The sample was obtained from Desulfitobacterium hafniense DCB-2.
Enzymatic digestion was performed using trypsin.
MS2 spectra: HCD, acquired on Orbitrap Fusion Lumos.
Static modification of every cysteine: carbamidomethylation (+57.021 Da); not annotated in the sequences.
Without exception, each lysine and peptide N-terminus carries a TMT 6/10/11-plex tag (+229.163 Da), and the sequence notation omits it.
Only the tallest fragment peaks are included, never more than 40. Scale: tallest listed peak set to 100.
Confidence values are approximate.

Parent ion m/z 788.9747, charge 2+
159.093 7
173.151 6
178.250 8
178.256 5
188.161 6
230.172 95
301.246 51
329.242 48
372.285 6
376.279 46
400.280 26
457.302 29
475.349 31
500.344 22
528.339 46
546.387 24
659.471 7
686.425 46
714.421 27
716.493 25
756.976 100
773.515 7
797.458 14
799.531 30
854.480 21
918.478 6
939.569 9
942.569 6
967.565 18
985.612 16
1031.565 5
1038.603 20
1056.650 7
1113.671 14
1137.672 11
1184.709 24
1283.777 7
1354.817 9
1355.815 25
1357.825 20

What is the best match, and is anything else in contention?
VAGAWM[+15.9949]GLAVK
Conf.: secure, 99%

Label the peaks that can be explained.
imm. W at 159.093; intact tag at 230.172; a1 at 301.246; b1 at 329.242; a2 at 372.285; y1 at 376.279; b2 at 400.280; b3 at 457.302; y2 at 475.349; a4 at 500.344; b4 at 528.339; y3 at 546.387; y4 at 659.471; a5 at 686.425; b5 at 714.421; y5 at 716.493; p-CH4SO(2+) at 756.976; b6-CH4SO at 797.458; y6-CH4SO at 799.531; b7-CH4SO at 854.480; b7 at 918.478; b8-CH4SO at 967.565; y7-CH4SO at 985.612; b8 at 1031.565; b9-CH4SO at 1038.603; y8-CH4SO at 1056.650; y9-CH4SO at 1113.671; b10-CH4SO at 1137.672; y10-CH4SO at 1184.709

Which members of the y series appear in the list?
y1, y2, y3, y4 and y5.

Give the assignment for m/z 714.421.
The ion observed at m/z 714.421 is b5. It represents the first 5 residues (VAGAW), charge 1+.